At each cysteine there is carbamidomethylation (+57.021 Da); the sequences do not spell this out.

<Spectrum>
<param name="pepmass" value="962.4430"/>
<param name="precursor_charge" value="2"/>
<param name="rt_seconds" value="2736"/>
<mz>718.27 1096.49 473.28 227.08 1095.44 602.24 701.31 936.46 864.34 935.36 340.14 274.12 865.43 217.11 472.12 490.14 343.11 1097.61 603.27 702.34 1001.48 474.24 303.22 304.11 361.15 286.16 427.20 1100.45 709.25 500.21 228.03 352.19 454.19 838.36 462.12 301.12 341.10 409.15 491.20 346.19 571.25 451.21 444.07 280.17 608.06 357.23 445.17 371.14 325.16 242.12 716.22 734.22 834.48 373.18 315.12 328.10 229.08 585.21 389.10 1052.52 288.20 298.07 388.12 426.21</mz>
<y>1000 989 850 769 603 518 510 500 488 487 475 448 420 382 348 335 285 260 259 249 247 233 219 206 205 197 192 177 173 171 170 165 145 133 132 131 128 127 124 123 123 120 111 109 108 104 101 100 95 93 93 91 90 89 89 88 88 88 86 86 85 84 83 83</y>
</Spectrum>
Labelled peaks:
- y2 +QR, 303.22
- y4 +GL, 473.28
- y5 +E, 602.24
- y6 +V, 701.31
- y7 +Y, 864.34
- y8 +A, 935.36
- y9 +C, 1095.44
- y12(2+) +PEL, 718.27
- b2 +TD, 217.11
- b4 +SG, 361.15
- b5 +E, 490.14
- b7 +PE, 716.22
- y5-NH3, 585.21
- b4-H2O, 343.11
- b5-H2O, 472.12
- a5, 462.12
- b3-H2O or y2-NH3, 286.16
- y4 M+1, 474.24
- b5 M+1, 491.20
- y5 M+1, 603.27
- y6 M+1, 702.34
Best match: TDSGEPELCAYVEGLQR - 99%
Mods: only the fixed ones
Formula: C80H126N22O31S
Theoretical neutral mass: 1922.8680 Da
Error: +1.8 ppm
Backbone bonds with an ion: 11 of 16
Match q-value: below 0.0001
Stretches of unproven order: T1-D2, S3-G4, P6-E7, G14-L15, Q16-R17

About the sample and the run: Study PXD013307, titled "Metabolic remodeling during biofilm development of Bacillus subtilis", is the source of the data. Sample source (organism): Bacillus subtilis subsp. subtilis NCIB 3610 = ATCC 6051 = DSM 10. Sample conditions: strain: NCIB 3610; material: pellicle biofilm cells; time: 32 h. Protein cleavage by trypsin. For these spectra the fragmentation method was HCD. The fragment scans are low resolution (about ±0.5 m/z).